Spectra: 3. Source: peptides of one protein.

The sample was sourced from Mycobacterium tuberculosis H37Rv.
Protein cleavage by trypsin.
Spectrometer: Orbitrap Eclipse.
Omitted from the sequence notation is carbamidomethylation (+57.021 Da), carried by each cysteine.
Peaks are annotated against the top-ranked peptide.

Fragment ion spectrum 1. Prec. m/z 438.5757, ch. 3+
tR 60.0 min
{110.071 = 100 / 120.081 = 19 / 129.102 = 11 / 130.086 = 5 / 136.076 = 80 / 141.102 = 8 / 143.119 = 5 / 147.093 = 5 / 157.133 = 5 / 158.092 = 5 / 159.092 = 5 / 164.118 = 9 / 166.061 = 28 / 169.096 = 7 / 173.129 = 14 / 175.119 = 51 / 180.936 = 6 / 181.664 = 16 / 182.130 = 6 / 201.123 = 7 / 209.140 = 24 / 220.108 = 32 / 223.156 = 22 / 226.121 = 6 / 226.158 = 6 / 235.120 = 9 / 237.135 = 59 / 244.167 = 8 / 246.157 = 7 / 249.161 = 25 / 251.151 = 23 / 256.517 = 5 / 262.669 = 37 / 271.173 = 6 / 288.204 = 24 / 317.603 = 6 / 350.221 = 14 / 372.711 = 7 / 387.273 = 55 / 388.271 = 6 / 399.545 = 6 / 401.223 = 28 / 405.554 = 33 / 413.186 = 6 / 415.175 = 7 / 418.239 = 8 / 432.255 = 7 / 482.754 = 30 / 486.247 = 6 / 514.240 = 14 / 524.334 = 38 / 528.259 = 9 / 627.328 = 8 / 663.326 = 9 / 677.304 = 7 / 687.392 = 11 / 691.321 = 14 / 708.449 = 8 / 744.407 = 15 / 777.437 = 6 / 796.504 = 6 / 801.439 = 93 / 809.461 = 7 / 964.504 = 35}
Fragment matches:
110.071	H immonium
136.076	Y immonium
158.092	y1-NH3
175.119	y1
209.140	a2
223.156	int HL-CO
237.135	b2
251.151	int HL
262.669	y4(2+)
288.204	y2
350.221	b3
372.711	y6(2+)
387.273	y3
401.223	y7(2+)
405.554	y10(3+)
415.175	int GGYH
482.754	y8(2+)
524.334	y4
627.328	b6
687.392	y5
801.439	y7
964.504	y8
First choice: VHLYGGYHVLR (almost certain, 99%)

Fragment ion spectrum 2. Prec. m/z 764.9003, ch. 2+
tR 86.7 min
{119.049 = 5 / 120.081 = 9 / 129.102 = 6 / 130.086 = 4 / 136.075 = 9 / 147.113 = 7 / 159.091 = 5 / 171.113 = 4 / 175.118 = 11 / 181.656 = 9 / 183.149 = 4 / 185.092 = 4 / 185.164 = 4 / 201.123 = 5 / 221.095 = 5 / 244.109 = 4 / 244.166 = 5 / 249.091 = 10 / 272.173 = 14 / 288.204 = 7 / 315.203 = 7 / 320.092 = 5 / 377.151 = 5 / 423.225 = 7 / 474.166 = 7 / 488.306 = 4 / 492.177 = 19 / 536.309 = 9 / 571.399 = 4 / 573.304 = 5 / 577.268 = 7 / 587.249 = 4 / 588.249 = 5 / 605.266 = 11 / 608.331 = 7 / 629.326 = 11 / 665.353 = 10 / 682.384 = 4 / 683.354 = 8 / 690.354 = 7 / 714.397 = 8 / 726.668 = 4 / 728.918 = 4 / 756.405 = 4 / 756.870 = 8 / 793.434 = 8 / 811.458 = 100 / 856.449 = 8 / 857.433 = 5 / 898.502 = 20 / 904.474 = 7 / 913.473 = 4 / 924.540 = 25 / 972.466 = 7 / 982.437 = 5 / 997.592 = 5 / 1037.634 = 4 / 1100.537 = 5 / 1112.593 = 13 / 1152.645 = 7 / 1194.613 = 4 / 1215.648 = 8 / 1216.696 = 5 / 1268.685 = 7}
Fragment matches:
129.102	y1-H2O
130.086	y1-NH3
147.113	y1
185.092	b2-CH4SO
221.095	a2
249.091	b2
377.151	b3
423.225	int PPEV
474.166	b4-H2O
488.306	y4
492.177	b4
536.309	int PPEVL
577.268	a5
587.249	b5-H2O
605.266	b5
665.353	int PPEVLE
682.384	y12-H2O(2+)
714.397	y6
793.434	y7-H2O
811.458	y7
924.540	y8
1037.634	y9
1152.645	y10
First choice: M[Oxidation]TQDILPPEVLEK (almost certain, 99%)

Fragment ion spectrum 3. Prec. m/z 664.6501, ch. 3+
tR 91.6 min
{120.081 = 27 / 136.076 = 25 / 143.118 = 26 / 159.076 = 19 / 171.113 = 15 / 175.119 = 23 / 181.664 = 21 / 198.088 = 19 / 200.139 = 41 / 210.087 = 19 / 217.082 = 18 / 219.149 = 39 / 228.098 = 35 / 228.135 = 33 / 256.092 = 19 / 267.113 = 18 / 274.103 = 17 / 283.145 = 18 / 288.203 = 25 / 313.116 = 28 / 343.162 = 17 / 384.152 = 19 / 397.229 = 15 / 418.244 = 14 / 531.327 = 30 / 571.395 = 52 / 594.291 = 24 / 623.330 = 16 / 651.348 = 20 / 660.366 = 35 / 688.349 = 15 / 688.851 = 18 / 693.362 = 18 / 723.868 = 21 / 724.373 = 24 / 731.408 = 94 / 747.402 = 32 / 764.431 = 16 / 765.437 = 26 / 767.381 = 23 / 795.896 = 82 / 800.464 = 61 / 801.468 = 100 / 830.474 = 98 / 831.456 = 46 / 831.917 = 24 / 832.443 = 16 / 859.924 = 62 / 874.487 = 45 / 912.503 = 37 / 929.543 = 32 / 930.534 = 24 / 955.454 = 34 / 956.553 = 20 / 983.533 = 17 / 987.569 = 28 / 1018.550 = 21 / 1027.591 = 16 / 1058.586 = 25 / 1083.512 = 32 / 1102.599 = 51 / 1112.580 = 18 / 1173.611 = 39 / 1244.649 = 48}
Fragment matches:
256.092	b3-H2O
274.103	b3
313.116	b4-H2O
384.152	b5-H2O
418.244	y3
531.327	y4
660.366	y5
688.349	y12(2+)
688.851	y12(2+) iso1
723.868	y13(2+)
724.373	y13(2+) iso1
731.408	y6
767.381	y14(2+)
795.896	y15(2+)
830.474	y7
859.924	y17(2+)
929.543	y8
1058.586	y9
1173.611	y10
1244.649	y11
First choice: DGTGAGSAMADEVVAEIRDK (almost certain, 99%)

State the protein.
Putative short-chain type dehydrogenase/reductase Rv0148 (Rv0148, P96825).

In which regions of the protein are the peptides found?
DGTGAGSAMADEVVAEIRDK (43-62), VHLYGGYHVLR (122-132), MTQDILPPEVLEK (200-212).

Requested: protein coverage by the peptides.
44 of 286 amino acid residues (15%).